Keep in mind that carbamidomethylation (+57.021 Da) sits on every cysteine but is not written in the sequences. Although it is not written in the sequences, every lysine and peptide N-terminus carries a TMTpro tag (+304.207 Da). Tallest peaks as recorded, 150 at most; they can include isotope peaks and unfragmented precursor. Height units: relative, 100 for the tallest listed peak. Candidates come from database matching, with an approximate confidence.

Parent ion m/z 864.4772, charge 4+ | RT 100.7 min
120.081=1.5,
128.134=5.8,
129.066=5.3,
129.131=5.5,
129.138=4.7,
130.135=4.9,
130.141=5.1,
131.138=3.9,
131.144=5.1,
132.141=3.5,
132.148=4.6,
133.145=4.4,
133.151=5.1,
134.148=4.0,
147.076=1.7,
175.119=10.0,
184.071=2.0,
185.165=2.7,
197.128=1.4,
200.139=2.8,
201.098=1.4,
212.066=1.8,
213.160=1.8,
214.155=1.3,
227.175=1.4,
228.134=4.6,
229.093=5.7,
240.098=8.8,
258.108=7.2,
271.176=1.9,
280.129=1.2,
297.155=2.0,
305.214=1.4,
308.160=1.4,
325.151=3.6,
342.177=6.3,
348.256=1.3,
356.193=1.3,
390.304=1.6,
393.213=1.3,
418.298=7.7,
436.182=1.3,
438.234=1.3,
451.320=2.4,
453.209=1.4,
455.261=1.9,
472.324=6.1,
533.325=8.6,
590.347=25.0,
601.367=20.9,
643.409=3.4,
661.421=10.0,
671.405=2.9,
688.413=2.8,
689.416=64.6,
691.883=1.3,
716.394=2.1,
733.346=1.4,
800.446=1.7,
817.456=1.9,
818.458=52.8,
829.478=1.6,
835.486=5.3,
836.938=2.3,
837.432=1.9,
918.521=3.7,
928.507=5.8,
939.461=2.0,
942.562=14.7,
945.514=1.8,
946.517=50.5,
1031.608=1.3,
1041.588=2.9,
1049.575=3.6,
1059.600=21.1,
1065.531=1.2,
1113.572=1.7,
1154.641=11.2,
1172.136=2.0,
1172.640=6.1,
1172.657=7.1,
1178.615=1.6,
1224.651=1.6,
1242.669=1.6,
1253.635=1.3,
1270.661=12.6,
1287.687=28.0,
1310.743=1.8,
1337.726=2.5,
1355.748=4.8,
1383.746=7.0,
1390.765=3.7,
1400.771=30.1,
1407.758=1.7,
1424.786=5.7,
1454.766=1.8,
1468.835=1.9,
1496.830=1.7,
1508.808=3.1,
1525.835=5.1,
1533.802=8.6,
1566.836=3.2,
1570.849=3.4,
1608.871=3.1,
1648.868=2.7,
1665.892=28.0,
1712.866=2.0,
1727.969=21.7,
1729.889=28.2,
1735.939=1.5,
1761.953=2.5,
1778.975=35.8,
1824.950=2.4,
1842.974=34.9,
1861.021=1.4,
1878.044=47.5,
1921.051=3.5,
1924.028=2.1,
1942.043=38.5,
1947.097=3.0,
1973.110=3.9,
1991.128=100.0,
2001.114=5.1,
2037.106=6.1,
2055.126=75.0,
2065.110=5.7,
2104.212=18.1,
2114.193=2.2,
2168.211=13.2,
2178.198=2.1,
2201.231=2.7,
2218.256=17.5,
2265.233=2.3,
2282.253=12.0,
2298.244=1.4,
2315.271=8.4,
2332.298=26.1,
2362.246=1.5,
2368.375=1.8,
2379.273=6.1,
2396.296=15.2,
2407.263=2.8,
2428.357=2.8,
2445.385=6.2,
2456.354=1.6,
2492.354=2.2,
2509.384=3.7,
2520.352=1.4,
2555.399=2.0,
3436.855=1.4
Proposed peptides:
* IDGVEQLNNILVIGM[Oxidation]TNRPDLIDEALLR	secure, 99%
Modifications: oxidation on M15
Chemical formula: C144[13C]7H257N39[15N]2O48S
Theoretical neutral mass: 3453.8826 Da
Precursor mass error: -0.8 ppm
Cleavages seen: 24 of 27
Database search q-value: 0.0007
Neutral mass: 3453.880 Da
Annotated peaks:
1991.128	y18-CH4SO
2055.126	y18
689.416	b4
818.458	b5
946.517	b6
1878.044	y17-CH4SO
1942.043	y17
1778.975	y16-CH4SO
1842.974	y16
1400.771	b10
1729.889	y15
1287.687	b9
1665.892	y15-CH4SO
2332.298	y21-CH4SO
590.347	b3
1059.600	b7
601.367	y5
2104.212	y19-CH4SO
2218.256	y20-CH4SO
2396.296	y21
942.562	y8
2168.211	y19
1270.661	b9-NH3
2282.253	y20
1154.641	y10
661.421	a4
175.119	y1
240.098	internal EQ-H2O
533.325	b2
418.298	b1
258.108	internal EQ
1383.746	y24++
342.177	internal LNN
2445.385	y22-CH4SO
2037.106	y18-H2O
472.324	y4
2379.273	y21-NH3
128.134	reporter ion
928.507	b6-H2O
229.093	internal NN
1424.786	y12
129.131	reporter ion
1525.835	y13
130.141	reporter ion
133.151	reporter ion
131.144	reporter ion
130.135	reporter ion
129.138	reporter ion
228.134	internal LN
132.148	reporter ion
133.145	reporter ion
134.148	reporter ion
131.138	reporter ion
918.521	a6
2509.384	y22
132.141	reporter ion
1508.808	y13-NH3
1608.871	y14-CH4SO
1041.588	b7-H2O
671.405	b4-H2O
200.139	internal LN-CO
185.165	internal LV-CO
1824.950	y16-H2O
2265.233	y20-NH3
836.938	y14++
2492.354	y22-NH3
1924.028	y17-H2O
716.394	y6
1712.866	y15-NH3
455.261	internal LNNI
271.176	y2-NH3
1310.743	y11
213.160	internal LV
800.446	b5-H2O
1407.758	y12-NH3
1496.830	b11-NH3
390.304	a1
829.478	y7
227.175	internal IL
305.214	whole tag
201.098	internal NN-CO
1031.608	a7
356.193	internal QLN

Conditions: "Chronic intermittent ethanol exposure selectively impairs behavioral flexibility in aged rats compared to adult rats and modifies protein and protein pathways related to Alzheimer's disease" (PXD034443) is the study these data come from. Biological source: Rattus norvegicus. Sample details: material: hippocampus; time: aged (70 weeks old at start); tmt mix: ethanol gavage and water gavage rats; fraction: 6. Protease used: trypsin. Mass spectrometer used: Q Exactive HF.